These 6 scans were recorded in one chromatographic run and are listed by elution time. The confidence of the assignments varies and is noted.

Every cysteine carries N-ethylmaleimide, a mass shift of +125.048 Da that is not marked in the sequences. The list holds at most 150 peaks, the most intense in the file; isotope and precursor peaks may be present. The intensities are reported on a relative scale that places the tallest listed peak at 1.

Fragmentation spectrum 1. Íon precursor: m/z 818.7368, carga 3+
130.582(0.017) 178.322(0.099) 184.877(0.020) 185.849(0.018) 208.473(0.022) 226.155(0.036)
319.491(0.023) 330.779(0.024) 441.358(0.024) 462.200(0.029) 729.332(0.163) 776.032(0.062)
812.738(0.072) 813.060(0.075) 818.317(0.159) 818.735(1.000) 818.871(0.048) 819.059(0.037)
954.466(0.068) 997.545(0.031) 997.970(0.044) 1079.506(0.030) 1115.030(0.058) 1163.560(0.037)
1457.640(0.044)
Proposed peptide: KPAYSPQPKPPSAQSSSNNPSER (confidence 0.90)
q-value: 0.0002
Peak identities: 226.155 = b2 | 729.332 = y14++ | 812.738 = precursor-H2O+++ | 813.060 = precursor-NH3+++ | 818.735 = precursor+++ | 954.466 = y18++ | 997.545 = b9 | 997.970 = y19++ | 1079.506 = y20++ | 1115.030 = y21++ | 1163.560 = y22++ | 1457.640 = y14

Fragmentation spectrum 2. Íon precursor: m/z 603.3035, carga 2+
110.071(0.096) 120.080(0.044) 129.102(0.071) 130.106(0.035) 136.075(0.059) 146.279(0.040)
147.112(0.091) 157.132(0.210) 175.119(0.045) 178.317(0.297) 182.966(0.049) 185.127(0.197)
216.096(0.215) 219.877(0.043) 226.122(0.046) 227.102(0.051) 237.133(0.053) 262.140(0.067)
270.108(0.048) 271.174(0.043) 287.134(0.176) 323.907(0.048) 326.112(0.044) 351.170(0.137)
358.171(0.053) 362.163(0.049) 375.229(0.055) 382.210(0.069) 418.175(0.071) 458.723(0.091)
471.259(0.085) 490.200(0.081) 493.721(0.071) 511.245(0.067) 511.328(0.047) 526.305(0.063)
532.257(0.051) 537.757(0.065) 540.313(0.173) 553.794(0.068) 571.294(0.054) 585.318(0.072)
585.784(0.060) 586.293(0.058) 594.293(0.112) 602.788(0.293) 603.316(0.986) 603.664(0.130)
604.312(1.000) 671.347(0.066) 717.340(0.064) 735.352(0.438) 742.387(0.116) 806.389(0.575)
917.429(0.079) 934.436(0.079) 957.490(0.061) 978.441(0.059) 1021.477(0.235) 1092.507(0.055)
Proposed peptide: LASQAMPGVGM[Oxidation]K (confidence 0.95)
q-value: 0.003
Peak identities: 129.102 = y1-H2O | 147.112 = y1 | 157.132 = a2 | 185.127 = b2 | 216.096 = internal SQ | 287.134 = internal ASQ | 351.170 = y3 | 358.171 = internal ASQA | 382.210 = b4-H2O | 418.175 = internal SQAM | 471.259 = b5 | 511.245 = y10++ | 537.757 = y11-H2O++ | 540.313 = y6-CH4SO | 594.293 = precursor-H2O++ | 735.352 = y7 | 742.387 = y8-CH4SO | 806.389 = y8 | 917.429 = y9-NH3 | 934.436 = y9 | 1021.477 = y10 | 1092.507 = y11

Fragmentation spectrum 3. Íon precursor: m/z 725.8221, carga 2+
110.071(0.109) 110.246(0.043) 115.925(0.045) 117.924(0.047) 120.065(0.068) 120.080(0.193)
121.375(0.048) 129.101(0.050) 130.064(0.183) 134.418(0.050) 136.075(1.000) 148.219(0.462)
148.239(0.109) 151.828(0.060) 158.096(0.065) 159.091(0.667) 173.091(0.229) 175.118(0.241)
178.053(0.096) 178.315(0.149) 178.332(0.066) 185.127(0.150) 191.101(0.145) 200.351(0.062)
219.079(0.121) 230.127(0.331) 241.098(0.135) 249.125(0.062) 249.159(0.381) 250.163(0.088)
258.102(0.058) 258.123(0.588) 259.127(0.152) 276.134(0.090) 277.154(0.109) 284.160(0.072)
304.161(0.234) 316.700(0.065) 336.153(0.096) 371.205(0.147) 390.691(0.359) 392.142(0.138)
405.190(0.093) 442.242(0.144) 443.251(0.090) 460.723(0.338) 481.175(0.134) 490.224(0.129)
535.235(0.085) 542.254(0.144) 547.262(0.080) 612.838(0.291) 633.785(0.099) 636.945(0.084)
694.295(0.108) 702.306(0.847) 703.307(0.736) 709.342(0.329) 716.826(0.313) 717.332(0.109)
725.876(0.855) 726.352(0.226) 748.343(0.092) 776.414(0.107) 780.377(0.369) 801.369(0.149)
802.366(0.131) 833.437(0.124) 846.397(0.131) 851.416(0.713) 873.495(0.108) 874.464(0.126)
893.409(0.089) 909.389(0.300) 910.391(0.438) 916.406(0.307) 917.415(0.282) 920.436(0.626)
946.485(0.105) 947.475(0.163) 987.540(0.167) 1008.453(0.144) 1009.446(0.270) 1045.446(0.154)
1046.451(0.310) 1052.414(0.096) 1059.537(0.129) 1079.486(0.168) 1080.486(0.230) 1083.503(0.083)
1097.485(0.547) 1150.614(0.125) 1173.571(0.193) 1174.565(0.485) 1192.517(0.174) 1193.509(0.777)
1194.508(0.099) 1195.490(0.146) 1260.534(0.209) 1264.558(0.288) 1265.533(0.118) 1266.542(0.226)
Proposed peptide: WAFEDVPDADER with an M+1 precursor (confidence 0.90)
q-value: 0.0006
Peak identities: 120.080 = immonium F | 159.091 = immonium W | 175.118 = y1 | 230.127 = a2 | 258.123 = b2 | 259.127 = b2 13C | 304.161 = y2 | 392.142 = internal FED | 405.190 = b3 | 490.224 = y4 | 702.306 = y6 | 703.307 = y6 13C | 748.343 = b6 | 801.369 = y7 | 802.366 = y7 13C | 916.406 = y8 | 917.415 = y8 13C | 1045.446 = y9 | 1046.451 = y9 13C | 1192.517 = y10

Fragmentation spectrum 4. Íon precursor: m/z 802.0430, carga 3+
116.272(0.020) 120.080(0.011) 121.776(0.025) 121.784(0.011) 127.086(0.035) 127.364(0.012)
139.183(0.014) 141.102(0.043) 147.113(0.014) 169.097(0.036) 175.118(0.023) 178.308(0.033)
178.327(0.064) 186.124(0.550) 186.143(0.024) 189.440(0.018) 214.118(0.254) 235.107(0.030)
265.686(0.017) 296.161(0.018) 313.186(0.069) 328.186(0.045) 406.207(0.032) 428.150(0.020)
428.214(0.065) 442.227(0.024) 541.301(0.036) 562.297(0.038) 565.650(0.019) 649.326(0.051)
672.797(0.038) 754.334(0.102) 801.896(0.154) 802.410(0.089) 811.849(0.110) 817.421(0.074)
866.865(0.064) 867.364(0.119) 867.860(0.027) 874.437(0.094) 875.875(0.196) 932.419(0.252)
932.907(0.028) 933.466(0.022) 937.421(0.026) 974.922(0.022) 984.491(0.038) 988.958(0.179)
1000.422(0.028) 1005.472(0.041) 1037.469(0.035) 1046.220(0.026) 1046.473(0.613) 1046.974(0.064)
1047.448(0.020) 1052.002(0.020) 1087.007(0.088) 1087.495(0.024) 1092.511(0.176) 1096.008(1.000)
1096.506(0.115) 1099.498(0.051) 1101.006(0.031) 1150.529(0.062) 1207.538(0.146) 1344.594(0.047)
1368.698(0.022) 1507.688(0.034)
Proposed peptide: NVVDLIQDYHN[Deamidated]SMGPASGVGSSR (confidence 0.99)
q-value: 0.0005
Peak identities: 141.102 = internal PA-CO | 169.097 = internal PA | 175.118 = y1 | 186.124 = a2 | 214.118 = b2 | 296.161 = b3-NH3 | 313.186 = b3 | 328.186 = internal VDL | 406.207 = y4 | 428.214 = b4 | 541.301 = b5 | 562.297 = y6 | 649.326 = y7 | 672.797 = y14++ | 754.334 = y15++ | 811.849 = y16++ | 817.421 = y9 | 866.865 = y17-H2O++ | 867.364 = y17-NH3++ | 867.860 = y17-NH3++ 13C | 874.437 = y10 | 875.875 = y17++ | 932.419 = y18++ | 988.958 = y19++ | 1005.472 = y11 | 1037.469 = y20-H2O++ | 1046.473 = y20++ | 1046.974 = y20++ 13C | 1087.007 = y21-H2O++ | 1087.495 = y21-NH3++ | 1092.511 = y12 | 1096.008 = y21++ | 1096.506 = y21++ 13C | 1207.538 = y13 | 1344.594 = y14

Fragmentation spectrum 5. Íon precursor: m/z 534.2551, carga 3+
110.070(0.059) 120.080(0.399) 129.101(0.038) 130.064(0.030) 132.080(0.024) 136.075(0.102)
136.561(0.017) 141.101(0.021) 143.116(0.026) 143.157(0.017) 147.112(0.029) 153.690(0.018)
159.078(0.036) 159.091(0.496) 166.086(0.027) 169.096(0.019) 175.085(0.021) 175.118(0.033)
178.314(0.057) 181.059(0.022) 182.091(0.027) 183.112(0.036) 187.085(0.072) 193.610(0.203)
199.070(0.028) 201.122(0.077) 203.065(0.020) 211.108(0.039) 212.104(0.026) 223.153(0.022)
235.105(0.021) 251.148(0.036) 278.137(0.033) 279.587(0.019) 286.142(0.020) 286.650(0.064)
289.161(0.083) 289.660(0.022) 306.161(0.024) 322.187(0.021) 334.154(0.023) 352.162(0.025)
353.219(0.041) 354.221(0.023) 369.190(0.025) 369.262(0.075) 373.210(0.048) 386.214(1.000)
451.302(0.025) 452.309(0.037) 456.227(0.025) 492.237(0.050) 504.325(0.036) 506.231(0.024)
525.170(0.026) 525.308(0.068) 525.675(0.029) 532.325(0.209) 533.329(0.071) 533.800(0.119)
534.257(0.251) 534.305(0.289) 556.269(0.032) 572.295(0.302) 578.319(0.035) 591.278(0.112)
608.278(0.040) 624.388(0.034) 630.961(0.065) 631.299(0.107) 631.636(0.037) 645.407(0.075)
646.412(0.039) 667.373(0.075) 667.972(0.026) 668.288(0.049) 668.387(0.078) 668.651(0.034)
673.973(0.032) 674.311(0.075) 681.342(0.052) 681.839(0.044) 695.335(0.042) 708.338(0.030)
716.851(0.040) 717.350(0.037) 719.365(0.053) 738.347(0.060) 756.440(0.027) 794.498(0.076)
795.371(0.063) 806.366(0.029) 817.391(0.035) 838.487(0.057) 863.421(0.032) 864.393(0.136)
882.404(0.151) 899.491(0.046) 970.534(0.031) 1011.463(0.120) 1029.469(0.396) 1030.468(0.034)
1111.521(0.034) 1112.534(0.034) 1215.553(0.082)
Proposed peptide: KEEGFFGSFWPGGR (confidence 0.99)
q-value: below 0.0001
Peak identities: 120.080 = immonium F | 159.091 = immonium W | 175.118 = y1 | 193.610 = y4++ | 212.104 = internal PGG | 278.137 = y5-NH3++ | 286.650 = y5++ | 289.161 = y3 | 306.161 = internal FW-CO | 334.154 = internal FW | 369.190 = y4-NH3 | 386.214 = y4 | 506.231 = b9-H2O++ | 534.257 = precursor+++ | 572.295 = y5 | 591.278 = b5 | 608.278 = b10++ | 719.365 = y6 | 738.347 = b6 | 795.371 = b7 | 863.421 = y8 | 864.393 = b8-H2O | 882.404 = b8 | 1011.463 = b9-H2O | 1029.469 = b9 | 1030.468 = b9 13C | 1215.553 = b10

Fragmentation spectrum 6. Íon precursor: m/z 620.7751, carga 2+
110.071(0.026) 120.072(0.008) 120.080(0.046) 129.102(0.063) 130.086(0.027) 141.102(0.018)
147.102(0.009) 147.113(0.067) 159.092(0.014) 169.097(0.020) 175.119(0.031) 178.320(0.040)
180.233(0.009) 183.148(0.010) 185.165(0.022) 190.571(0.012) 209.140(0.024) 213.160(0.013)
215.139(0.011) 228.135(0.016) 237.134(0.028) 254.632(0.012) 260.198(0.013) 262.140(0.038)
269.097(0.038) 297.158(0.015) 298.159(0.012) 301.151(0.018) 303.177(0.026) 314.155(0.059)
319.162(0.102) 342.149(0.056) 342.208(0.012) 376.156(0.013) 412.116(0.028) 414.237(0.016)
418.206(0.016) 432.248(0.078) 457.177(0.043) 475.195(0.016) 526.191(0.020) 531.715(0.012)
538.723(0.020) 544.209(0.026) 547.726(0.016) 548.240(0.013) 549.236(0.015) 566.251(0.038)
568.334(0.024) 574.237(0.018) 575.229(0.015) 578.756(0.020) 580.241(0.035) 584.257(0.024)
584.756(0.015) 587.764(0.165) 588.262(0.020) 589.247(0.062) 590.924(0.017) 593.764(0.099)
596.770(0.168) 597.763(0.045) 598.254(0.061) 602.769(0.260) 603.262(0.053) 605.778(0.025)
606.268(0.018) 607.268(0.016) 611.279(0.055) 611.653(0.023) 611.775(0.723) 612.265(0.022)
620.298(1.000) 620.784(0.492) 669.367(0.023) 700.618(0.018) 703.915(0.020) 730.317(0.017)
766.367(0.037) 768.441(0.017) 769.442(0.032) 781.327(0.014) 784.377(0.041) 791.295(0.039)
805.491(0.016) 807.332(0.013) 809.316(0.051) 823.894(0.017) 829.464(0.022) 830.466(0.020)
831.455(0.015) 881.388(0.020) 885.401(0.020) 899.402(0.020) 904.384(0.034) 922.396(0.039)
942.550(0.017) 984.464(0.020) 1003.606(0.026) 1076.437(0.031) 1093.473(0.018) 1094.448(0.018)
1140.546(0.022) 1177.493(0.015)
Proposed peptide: no confident match

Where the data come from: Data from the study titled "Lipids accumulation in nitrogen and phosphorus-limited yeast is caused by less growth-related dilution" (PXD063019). Species in the dataset: Yarrowia lipolytica and Rhodotorula toruloides. Conditions of this sample: strain: IFO0880; material: cells; method: label-free data-dependent acquisition, Orbitrap Fusion Lumos. Digested with trypsin. Fragmentation method: HCD.